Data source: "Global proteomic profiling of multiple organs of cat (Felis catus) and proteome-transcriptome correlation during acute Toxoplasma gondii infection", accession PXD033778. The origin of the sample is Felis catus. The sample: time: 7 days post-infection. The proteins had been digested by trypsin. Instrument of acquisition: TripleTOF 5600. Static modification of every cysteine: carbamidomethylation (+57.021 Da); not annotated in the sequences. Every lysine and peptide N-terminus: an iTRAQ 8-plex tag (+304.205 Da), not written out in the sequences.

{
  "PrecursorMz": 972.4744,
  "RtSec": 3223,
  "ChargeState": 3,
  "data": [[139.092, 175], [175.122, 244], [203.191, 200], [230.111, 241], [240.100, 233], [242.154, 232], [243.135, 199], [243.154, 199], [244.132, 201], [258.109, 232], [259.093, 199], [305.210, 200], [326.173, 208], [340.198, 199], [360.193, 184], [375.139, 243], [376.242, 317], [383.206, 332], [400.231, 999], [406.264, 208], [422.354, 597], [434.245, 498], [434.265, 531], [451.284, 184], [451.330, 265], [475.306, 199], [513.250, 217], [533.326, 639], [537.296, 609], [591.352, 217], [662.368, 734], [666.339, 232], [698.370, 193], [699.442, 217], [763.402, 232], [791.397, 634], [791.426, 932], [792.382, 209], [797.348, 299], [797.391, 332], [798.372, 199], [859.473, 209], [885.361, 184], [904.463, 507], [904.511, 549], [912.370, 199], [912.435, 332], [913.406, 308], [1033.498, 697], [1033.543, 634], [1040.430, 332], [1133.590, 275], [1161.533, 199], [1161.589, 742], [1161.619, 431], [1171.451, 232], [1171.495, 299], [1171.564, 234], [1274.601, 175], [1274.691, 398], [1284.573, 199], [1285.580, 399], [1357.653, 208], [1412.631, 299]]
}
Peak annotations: [(175.122, "y1"), (400.231, "y3"), (537.296, "y4"), (666.339, "y5"), (1171.495, "y9"), (1284.573, "y10"), (1412.631, "y11"), (533.326, "b2"), (662.368, "b3"), (791.397, "b4"), (1033.543, "b6"), (1161.589, "b7"), (1274.691, "b8"), (383.206, "y3-NH3"), (406.264, "a1")]
Best candidate: EVEELEQLTQQLMQDMEHPQR (99%)
Precursor error: -3.2 ppm
Bond coverage: 13 of 20
Precursor neutral mass: 2914.401 Da
Order not fixed by the main ion series: E1-V2, L5-E6, T9-Q10, M13-M16, P19-Q20